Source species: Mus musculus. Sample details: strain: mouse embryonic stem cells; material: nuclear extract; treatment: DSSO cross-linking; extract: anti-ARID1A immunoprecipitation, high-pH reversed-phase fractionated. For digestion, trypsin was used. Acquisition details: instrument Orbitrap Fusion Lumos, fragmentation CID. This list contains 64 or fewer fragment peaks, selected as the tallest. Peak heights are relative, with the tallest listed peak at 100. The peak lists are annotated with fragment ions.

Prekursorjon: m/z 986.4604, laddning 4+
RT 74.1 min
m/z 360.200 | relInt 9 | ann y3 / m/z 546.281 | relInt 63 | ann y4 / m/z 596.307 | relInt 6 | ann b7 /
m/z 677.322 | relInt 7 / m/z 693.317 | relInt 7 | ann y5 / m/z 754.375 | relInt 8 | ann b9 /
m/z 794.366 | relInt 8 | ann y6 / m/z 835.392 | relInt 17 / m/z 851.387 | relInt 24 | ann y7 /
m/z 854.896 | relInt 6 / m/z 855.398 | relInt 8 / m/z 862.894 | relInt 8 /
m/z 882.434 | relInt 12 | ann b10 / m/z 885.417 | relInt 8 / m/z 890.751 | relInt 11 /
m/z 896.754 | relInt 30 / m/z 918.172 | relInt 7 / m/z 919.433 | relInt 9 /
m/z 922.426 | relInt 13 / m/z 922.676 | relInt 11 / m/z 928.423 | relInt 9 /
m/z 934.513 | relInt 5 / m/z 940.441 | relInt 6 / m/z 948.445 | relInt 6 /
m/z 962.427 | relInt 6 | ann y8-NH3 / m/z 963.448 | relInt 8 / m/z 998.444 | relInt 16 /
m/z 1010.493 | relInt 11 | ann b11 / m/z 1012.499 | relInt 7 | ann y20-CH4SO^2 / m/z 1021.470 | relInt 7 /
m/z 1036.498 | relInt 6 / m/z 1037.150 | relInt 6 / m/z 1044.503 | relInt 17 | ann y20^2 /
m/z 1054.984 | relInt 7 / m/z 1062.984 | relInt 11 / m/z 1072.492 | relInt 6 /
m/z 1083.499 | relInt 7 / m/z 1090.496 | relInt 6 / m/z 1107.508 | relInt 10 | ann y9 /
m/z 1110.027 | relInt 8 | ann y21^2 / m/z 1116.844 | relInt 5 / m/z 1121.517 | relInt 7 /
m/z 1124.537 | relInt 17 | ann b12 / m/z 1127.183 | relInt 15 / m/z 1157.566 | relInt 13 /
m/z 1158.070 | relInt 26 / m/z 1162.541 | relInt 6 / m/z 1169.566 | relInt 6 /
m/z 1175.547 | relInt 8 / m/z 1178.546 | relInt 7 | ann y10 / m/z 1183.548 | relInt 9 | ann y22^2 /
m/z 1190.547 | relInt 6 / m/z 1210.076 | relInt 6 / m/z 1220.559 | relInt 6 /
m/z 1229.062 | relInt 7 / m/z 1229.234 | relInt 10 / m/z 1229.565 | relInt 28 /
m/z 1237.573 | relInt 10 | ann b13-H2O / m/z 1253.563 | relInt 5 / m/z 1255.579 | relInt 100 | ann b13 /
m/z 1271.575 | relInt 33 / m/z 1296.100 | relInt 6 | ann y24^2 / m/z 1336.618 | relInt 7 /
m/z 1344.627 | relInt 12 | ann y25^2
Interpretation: VSAPPGSSAQQNMPPQM(+15.99)MGGPIQASAEVAQQGTM(+15.99)WQGR
Probability: 0.70
Could also be: VSAPPGSSAQQNMPPQMM(+15.99)GGPIQASAEVAQQGTM(+15.99)WQGR - 0.10; VSAPPGSSAQQNM(+15.99)PPQMMGGPIQASAEVAQQGTM(+15.99)WQGR - 0.05
Too few site-determining ions to place the modification firmly.
Source protein: AT-rich interactive domain-containing protein 1A (Arid1a, A2BH40)
Location: 1465-1502
Protein's organism: Mus musculus
Observed mass: 3941.812 Da